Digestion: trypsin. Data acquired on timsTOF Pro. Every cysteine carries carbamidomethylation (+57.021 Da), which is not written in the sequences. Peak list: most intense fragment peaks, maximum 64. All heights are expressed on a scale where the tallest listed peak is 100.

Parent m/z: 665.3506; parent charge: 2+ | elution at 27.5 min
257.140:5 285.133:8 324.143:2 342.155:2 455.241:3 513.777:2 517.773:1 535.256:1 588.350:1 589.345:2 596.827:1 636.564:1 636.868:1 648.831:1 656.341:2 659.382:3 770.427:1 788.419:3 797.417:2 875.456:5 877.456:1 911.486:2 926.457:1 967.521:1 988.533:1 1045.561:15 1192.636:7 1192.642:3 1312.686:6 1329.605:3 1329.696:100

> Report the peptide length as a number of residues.
Its length is 13 residues.

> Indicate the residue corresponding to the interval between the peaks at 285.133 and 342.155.
Between the peaks lies a gap of 57.022, matching glycine (G), for which the residue mass is 57.021.

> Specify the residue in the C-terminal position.
R (arginine).

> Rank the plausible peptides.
{"HFGLSEAGAATIR": 0.99}

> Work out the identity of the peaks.
- 257.140: a2
- 285.133: b2
- 324.143: b3-H2O
- 342.155: b3
- 455.241: b4
- 588.350: y6
- 596.827: y12^2
- 656.341: precursor-H2O^2
- 659.382: y7
- 770.427: y8-H2O
- 788.419: y8
- 875.456: y9
- 988.533: y10
- 1045.561: y11
- 1192.636: y12
- 1329.696: precursor

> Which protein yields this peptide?
Aldo/keto reductase family protein (CCNA_03097, A0A0H3CCD3), residues 156 to 168.

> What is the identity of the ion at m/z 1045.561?
Assignment for m/z 1045.561: y11, i.e. the last 11 residues (GLSEAGAATIR), charge 1+.

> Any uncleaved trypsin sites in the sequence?
None.

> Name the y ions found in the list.
y6, y7, y8, y9, y10, y11 and y12.